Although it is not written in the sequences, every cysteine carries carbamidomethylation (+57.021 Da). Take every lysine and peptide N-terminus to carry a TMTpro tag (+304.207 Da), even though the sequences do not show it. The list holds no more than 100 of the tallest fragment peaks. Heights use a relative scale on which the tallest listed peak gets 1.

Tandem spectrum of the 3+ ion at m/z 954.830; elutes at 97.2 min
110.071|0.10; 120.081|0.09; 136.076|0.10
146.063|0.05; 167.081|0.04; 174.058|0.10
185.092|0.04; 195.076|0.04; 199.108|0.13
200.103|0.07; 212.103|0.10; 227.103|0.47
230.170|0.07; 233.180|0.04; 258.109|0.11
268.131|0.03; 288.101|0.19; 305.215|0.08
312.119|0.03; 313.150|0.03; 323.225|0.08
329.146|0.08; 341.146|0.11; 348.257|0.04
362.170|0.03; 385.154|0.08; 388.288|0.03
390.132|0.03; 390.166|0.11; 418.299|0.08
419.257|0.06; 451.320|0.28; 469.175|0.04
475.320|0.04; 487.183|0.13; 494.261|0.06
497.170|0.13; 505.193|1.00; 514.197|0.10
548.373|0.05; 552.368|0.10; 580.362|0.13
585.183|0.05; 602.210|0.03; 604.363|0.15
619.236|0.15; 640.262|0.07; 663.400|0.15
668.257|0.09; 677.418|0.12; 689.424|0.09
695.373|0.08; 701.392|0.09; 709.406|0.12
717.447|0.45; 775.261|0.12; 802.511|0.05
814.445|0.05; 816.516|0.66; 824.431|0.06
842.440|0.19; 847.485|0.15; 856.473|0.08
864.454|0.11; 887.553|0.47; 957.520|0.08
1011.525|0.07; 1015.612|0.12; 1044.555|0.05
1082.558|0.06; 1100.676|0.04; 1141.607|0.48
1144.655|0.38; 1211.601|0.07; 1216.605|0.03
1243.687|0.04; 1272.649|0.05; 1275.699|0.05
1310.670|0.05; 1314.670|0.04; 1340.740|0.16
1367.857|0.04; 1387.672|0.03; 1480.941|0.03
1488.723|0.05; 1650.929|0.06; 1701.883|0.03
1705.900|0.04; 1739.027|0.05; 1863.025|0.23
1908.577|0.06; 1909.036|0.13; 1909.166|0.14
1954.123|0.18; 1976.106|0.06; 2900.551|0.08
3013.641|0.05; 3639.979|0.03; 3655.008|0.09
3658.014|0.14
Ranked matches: {"AVEIVAQEMVTDMPSTFEEK": "99%"}
Elemental formula: C113[13C]14H206N24[15N]4O41S2
Matched intensity: 34%
Bonds covered: 18 of 19
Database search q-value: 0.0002
Matched peaks: imm F (120.081), tag ion (305.215), int AQE (329.146), a1 (348.257), y1 (451.320), b2 (475.320), y2 (580.362), b3 (604.363), y3 (709.406), b4 (717.447), b5 (816.516), y4 (856.473), b6 (887.553), y5 (957.520), b7 (1015.612), y6 (1044.555), y7 (1141.607), b8 (1144.655), y8 (1272.649), b9 (1275.699), y9 (1387.672), y10 (1488.723)

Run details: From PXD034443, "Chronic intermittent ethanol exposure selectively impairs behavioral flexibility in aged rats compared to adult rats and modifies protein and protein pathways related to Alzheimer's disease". Species: Rattus norvegicus. The sample: material: hippocampus; time: aged (70 weeks old at start); tmt mix: ethanol gavage and water gavage rats; fraction: 20. Digestion: trypsin. Which instrument? Q Exactive HF.